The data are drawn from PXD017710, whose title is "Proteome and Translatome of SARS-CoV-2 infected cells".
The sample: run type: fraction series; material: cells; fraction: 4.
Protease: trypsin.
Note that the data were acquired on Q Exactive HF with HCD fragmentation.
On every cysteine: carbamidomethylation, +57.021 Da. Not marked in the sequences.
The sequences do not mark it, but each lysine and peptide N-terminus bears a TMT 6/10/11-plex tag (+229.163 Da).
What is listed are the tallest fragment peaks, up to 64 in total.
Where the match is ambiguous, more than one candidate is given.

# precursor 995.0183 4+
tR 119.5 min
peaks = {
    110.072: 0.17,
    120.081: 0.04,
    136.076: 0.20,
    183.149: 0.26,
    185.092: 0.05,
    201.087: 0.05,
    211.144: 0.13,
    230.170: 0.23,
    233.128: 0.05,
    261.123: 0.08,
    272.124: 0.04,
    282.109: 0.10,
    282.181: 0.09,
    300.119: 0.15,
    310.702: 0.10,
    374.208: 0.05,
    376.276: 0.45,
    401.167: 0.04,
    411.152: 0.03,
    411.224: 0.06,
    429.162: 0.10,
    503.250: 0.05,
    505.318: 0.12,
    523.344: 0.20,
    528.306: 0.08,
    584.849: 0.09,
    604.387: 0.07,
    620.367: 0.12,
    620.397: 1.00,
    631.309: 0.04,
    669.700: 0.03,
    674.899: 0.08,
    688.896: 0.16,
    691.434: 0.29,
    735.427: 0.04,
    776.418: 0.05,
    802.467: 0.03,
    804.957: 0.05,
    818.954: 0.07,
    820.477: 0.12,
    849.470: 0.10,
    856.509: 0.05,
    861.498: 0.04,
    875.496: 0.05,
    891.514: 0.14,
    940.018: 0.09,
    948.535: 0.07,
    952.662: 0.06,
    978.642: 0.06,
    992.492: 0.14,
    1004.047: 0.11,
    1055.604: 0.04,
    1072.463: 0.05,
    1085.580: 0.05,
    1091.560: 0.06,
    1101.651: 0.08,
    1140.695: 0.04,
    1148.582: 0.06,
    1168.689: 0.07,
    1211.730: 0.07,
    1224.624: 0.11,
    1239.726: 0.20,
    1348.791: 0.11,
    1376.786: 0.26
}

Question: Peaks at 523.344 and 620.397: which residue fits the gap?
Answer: It works out to 97.053, which fits proline (P) (residue mass 97.053).

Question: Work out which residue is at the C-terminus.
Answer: Lysine [K].

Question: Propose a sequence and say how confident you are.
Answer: RIEVEQALAHPYLEQYYDPSDEPIAEAPFK
Chance of being right: 99%

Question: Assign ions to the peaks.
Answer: 376.276 (y1) | 523.344 (y2) | 620.397 (y3) | 310.702 (y3^2) | 691.434 (y4) | 820.477 (y5) | 891.514 (y6) | 1101.651 (y8) | 856.509 (b5) | 1055.604 (b7) | 528.306 (b7^2) | 1168.689 (b8) | 584.849 (b8^2) | 1239.726 (b9) | 620.367 (b9^2) | 1376.786 (b10) | 688.896 (b10^2) | 818.954 (b12^2) | 875.496 (b13^2) | 940.018 (b14^2) | 1004.047 (b15^2) | 669.700 (b15^3) | 1085.580 (b16^2) | 1224.624 (b18^2) | 802.467 (y5-H2O) | 1140.695 (a8) | 1211.730 (a9) | 1348.791 (a10) | 183.149 (PI-CO internal) | 185.092 (PS internal) | 201.087 (AE internal) | 211.144 (PI internal) | 233.128 (PY-CO internal) | 261.123 (PY internal) | 272.124 (AEA internal) | 282.109 (DPS-H2O internal) | 282.181 (PIA internal) | 300.119 (DPS internal) | 374.208 (PYL internal) | 411.224 (EPIA internal) | 429.162 (PSDE internal) | 503.250 (PYLE internal) | 631.309 (PYLEQ internal) | 110.072 (H immonium) | 120.081 (F immonium) | 136.076 (Y immonium) | 230.170 (cleaved tag)
Apparently also in the isolation window: IMQSSSEVGYDAM(ox)AGDFVNMVEK, 3+, precursor 994.82. Ions: 505.318 (y2) | 604.387 (y3) | 735.427 (y4) | 776.418 (b5) | 849.470 (y5) | 948.535 (y6) | 992.492 (b7) | 1091.560 (b8) | 1148.582 (b9)